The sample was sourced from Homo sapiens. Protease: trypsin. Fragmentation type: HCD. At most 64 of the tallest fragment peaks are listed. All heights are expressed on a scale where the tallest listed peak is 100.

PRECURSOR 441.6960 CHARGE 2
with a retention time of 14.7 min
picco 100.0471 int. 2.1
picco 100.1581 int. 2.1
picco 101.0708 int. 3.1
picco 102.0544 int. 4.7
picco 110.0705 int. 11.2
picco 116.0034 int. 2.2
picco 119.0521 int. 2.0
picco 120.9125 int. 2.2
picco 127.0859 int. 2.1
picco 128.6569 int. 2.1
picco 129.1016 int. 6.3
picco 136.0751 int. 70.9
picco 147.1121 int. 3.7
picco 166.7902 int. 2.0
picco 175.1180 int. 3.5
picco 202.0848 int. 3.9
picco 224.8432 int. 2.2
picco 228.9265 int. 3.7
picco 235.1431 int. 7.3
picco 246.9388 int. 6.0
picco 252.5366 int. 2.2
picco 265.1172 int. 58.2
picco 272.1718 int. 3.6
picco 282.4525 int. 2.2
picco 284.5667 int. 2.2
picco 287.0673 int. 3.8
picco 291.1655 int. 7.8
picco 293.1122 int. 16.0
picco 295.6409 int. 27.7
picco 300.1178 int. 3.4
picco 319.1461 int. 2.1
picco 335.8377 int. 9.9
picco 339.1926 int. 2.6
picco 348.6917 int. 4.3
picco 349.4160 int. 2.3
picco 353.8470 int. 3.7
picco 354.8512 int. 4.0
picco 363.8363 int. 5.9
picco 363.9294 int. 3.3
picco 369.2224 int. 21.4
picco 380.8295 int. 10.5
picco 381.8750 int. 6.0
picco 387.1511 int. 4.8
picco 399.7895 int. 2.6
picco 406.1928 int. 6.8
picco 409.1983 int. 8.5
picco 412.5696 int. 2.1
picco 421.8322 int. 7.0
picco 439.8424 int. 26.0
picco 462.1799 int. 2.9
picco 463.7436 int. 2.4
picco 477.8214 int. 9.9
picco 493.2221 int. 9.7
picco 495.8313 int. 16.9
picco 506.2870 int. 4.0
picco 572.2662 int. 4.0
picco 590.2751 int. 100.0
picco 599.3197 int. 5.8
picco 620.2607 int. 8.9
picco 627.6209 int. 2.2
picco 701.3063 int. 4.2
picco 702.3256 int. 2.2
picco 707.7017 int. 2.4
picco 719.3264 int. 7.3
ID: YEPSDSGK (99%)
Formula: C37H55N9O16 | Calculated monoisotopic mass: 881.3767 Da | Mass error: +0.9 ppm | Share of listed intensity explained: 57% | Bond coverage: 6 of 7 | Protein match: 1-phosphatidylinositol 4,5-bisphosphate phosphodiesterase delta-4 (PLCD4, Q9BRC7) | Species: Homo sapiens | Observed mass: 881.377 Da
Annotated peaks: 147.1121 y1 | 291.1655 y3 | 406.1928 y4 | 493.2221 y5 | 590.2751 y6 | 295.6409 y6²⁺ | 719.3264 y7 | 293.1122 b2 | 129.1016 y1-H2O | 572.2662 y6-H2O | 701.3063 y7-H2O | 265.1172 a2 | 300.1178 internal-PSD | 387.1511 internal-PSDS | 102.0544 Imm-E | 136.0751 Imm-Y